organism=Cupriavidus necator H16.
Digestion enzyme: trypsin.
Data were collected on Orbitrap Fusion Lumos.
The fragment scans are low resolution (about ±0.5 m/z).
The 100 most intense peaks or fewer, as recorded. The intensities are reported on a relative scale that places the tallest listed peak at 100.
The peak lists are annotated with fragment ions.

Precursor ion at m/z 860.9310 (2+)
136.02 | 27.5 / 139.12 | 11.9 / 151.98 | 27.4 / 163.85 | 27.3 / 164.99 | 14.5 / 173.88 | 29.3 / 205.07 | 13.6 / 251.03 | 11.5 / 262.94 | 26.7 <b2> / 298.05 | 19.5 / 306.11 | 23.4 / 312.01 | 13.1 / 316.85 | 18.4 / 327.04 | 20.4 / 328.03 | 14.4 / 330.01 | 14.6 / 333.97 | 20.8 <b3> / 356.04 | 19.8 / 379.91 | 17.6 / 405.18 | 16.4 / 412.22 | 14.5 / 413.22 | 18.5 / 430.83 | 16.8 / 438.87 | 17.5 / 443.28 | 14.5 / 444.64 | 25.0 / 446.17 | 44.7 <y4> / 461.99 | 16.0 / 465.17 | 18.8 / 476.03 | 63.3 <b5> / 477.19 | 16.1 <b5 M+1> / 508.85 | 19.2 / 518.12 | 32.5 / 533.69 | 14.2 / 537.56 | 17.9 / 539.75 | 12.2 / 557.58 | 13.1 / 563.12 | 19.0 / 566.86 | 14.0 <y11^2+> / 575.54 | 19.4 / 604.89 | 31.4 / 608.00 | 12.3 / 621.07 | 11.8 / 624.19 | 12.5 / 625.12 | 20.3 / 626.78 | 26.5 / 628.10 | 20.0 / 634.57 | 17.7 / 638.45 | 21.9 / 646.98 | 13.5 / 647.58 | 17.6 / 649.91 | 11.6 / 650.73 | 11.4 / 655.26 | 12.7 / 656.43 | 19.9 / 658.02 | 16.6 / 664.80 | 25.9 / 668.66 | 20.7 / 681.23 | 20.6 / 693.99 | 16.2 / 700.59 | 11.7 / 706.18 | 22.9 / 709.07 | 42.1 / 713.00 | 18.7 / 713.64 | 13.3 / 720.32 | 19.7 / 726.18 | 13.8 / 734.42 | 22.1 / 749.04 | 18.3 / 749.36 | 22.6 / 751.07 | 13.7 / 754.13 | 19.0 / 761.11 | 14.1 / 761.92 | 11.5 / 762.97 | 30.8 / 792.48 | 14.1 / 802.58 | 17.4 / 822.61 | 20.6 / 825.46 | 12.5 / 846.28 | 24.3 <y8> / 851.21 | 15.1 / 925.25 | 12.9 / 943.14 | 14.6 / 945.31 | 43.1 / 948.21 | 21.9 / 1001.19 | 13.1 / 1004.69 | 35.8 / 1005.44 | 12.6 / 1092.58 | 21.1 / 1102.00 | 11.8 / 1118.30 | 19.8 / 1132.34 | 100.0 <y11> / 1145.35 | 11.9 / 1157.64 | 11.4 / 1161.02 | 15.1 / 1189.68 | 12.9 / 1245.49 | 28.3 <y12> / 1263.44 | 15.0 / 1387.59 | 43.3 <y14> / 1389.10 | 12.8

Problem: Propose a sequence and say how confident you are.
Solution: M[+15.9949]DAAALQSAGITEGTIR (confidence 99%)

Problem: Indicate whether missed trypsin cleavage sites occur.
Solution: It has none.